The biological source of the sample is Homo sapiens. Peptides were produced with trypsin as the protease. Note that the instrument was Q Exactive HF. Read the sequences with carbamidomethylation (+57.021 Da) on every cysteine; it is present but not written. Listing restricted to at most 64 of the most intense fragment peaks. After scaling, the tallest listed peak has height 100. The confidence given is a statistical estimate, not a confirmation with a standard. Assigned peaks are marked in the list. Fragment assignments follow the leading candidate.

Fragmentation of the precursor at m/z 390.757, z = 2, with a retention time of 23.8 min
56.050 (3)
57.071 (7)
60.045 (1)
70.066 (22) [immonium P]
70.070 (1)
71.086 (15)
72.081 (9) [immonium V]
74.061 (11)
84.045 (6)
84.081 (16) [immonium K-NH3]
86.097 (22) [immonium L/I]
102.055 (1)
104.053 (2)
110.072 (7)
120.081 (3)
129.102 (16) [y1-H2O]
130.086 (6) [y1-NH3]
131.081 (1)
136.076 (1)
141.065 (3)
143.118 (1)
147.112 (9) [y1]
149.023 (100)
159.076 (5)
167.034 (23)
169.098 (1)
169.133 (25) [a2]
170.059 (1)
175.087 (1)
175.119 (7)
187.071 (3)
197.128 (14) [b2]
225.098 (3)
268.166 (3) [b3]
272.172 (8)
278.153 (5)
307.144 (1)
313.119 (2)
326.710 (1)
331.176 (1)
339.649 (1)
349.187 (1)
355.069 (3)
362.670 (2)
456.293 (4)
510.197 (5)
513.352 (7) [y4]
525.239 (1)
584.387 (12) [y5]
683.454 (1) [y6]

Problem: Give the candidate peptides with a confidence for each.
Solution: PVAPLRK
Assignment confidence: very likely